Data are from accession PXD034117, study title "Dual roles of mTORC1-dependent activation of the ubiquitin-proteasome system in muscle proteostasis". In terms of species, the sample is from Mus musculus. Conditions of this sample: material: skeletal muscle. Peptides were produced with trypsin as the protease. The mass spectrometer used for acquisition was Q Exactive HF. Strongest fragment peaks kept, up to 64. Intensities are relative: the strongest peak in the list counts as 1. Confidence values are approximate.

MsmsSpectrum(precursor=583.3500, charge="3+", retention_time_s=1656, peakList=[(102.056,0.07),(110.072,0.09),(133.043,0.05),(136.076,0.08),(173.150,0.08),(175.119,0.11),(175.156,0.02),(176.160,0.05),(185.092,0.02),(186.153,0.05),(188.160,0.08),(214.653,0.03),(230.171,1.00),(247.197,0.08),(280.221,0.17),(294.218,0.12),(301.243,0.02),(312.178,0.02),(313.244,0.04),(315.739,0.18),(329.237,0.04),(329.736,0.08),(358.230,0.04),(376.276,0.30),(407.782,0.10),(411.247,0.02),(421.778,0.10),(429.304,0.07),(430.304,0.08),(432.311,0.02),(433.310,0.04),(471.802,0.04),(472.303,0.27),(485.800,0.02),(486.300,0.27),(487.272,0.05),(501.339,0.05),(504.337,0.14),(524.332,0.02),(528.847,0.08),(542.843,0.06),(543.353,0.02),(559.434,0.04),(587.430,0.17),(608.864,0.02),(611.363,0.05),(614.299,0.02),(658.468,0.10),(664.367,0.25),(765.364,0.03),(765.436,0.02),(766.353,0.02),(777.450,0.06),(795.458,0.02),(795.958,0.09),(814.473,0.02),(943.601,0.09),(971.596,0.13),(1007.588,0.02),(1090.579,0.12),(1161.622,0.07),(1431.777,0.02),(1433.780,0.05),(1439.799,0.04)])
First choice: (+229.16)-K(+229.16)APSEIC(+57.02)QK(+229.16) (firm)
Molecular formula: C68[13C]12H137N16[15N]3O21S
Calculated mass: 1747.0271 Da
Precursor error: +0.6 ppm
Share of listed intensity explained: 56%
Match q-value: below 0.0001
Peak annotations: 230.171: cleaved tag; 376.276: y(1); 486.300: b(5)^2; 664.367: y(3); 587.430: b(1); 504.337: y(2); 971.596: b(5); 294.218: b(1)^2; 1090.579: y(7); 421.778: b(4)^2; 658.468: b(2); 943.601: a(5); 329.736: b(2)^2; 102.056: immonium E; 1161.622: y(8); 777.450: y(4); 542.843: b(6)^2; 133.043: immonium C(cam); 559.434: a(1)
Apparently also in the isolation window: (+229.16)-QEYDESGPSIVHR, 3+, precursor 582.63. Ions: 175.119: y(1); 312.178: y(2); 411.247: y(3); 487.272: b(2); 524.332: y(4); 611.363: y(5); 765.364: b(4); 765.436: y(7)